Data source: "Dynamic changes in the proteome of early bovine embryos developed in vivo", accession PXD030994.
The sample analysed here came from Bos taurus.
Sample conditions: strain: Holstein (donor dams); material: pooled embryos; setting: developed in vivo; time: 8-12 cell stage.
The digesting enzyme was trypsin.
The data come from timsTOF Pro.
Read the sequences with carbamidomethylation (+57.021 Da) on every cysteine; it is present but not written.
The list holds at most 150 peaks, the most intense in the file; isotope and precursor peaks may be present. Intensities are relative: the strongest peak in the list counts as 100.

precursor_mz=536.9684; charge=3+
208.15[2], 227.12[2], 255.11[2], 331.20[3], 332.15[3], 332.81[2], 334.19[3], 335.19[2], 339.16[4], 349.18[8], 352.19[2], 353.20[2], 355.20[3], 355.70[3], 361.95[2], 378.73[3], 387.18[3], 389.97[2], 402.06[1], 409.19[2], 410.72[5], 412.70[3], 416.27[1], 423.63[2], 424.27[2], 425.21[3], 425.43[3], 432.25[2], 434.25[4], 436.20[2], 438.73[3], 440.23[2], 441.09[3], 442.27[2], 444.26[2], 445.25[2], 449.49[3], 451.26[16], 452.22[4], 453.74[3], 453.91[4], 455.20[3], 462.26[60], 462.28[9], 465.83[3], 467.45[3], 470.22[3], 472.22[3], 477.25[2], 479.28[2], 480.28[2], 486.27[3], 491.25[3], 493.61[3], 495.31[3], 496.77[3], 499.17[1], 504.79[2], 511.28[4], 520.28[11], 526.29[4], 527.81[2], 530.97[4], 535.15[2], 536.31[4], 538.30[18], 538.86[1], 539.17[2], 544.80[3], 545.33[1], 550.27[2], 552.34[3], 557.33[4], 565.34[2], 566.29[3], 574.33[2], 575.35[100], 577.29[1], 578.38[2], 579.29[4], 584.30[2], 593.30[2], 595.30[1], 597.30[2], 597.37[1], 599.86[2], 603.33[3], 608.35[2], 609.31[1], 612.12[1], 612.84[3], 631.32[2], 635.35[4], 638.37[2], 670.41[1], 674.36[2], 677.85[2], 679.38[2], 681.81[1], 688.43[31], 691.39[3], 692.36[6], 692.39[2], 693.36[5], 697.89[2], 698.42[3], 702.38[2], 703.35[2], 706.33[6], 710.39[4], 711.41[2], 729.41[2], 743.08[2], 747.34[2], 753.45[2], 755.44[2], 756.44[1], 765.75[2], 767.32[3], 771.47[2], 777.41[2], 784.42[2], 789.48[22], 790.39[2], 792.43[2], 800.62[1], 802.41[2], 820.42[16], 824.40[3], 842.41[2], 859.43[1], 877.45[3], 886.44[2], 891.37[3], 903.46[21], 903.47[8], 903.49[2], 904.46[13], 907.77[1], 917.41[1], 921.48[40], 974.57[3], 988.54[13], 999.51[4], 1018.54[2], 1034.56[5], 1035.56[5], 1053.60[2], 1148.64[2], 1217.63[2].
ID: LTHVSPGQTIILSSR (confidence 99%)
Elemental formula: C70H121N21O22; Error: -10.0 ppm; Share of listed intensity explained: 53%; Bond coverage: 10 of 14; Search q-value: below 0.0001; From protein: Zona pellucida sperm-binding protein 2 (ZP2, Q9BH10); Position in protein: 239-253; Measured neutral mass: 1607.883 Da; Order not fixed by the main ion series: L1-T2, S5-P6, S13-R15
What each peak is: 332.15 y3-NH3+, 334.19 b3-H2O+, 349.18 y3+, 352.19 b3+, 410.72 b8++, 425.21 THVS internal, 444.26 y4-H2O+, 451.26 b4+, 462.26 y4+, 520.28 b5-H2O+, 530.97 precursor-H2O+++, 557.33 y5-H2O+, 574.33 b11++, 575.35 y5+, 635.35 b6+, 670.41 y6-H2O+, 674.36 b7-H2O+, 688.43 y6+, 692.36 b7+, 693.36 b7+ iso1, 697.89 y13++, 771.47 y7-H2O+, 789.48 y7+, 792.43 a8+, 802.41 b8-H2O+, 820.42 b8+, 903.47 b9-H2O+, 921.48 b9+, 974.57 y9+, 1034.56 b10+, 1035.56 b10+ iso1, 1053.60 y10-H2O+